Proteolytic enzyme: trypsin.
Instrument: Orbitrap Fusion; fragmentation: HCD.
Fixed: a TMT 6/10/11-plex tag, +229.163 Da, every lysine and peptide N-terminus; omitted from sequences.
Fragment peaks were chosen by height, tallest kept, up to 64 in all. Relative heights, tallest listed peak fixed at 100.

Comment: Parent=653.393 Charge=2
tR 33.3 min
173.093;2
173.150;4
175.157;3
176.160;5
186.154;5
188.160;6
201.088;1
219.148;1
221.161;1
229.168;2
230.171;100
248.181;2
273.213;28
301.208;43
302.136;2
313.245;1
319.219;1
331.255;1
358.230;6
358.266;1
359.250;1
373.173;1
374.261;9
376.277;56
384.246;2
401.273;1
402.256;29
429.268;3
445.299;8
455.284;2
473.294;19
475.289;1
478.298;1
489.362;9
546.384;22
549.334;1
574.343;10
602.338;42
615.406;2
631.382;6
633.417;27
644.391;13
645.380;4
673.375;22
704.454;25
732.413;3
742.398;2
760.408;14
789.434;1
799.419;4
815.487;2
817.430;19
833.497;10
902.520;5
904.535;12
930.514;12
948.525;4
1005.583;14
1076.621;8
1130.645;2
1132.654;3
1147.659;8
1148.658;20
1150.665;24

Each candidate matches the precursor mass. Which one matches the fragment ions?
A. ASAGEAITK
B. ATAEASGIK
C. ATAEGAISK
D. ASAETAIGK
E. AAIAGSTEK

Candidate B: ATAEASGIK.

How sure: confident, 99%
Fragment annotation: y1 at 376.277 | y2 at 489.362 | y3 at 546.384 | y4 at 633.417 | y5 at 704.454 | y6 at 833.497 | y7 at 904.535 | y8 at 1005.583 | b1 at 301.208 | b2 at 402.256 | b3 at 473.294 | b4 at 602.338 | b5 at 673.375 | b6 at 760.408 | b7 at 817.430 | b8 at 930.514 | y1-18 at 358.266 | y1-17 at 359.250 | y4-18 at 615.406 | y6-18 at 815.487 | b2-18 at 384.246 | b3-18 at 455.284 | b6-18 at 742.398 | b7-18 at 799.419 | a1 at 273.213 | a2 at 374.261 | a3 at 445.299 | a4 at 574.343 | a5 at 645.380 | a6 at 732.413 | a7 at 789.434 | a8 at 902.520 | parent-18^2 at 644.391 | TA internal at 173.093 | AE internal at 201.088 | TAE internal at 302.136 | TAEA internal at 373.173 | tag ion at 230.171